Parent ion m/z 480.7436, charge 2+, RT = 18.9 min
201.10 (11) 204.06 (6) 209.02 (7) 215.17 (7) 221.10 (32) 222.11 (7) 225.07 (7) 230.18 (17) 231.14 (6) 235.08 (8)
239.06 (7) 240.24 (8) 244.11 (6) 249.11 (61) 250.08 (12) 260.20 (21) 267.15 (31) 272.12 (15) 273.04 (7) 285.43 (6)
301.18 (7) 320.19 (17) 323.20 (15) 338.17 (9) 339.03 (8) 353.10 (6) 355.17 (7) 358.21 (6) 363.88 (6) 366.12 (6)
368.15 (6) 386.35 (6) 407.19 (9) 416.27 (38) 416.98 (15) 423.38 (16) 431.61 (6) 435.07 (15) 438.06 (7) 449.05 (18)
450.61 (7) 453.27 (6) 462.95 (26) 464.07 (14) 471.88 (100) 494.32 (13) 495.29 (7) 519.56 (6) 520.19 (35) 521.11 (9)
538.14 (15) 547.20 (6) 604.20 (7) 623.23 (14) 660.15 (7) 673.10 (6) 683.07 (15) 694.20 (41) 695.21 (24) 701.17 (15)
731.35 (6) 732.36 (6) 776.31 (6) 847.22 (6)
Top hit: EHAEAYLK
Match confidence: firm
Chemical formula: C43H65N11O14
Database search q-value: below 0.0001
From protein: Citrate synthase 1 (citA, P39119)
Position in protein: 231-238
Precursor neutral mass: 959.473 Da
Order not shown by the fragments: L7-K8
Peak labels: 260.20 y2 | 423.38 y3 | 494.32 y4 | 623.23 y5 | 694.20 y6 | 416.27 y7²⁺ | 267.15 b2 | 338.17 b3 | 538.14 b5 | 701.17 b6 | 249.11 b2-H2O | 320.19 b3-H2O | 449.05 b4-H2O | 520.19 b5-H2O | 239.06 a2 | 471.88 parent-H2O²⁺ | 521.11 b5-H2O iso1 | 695.21 y6 iso1

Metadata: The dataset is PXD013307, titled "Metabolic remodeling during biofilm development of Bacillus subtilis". This one is from Bacillus subtilis subsp. subtilis NCIB 3610 = ATCC 6051 = DSM 10. Experimental condition: strain: NCIB 3610; material: pellicle biofilm cells; time: 32 h. The protease here was trypsin. Note that fragmentation was by HCD. Fragments were measured at unit resolution, so match them within 0.5 m/z.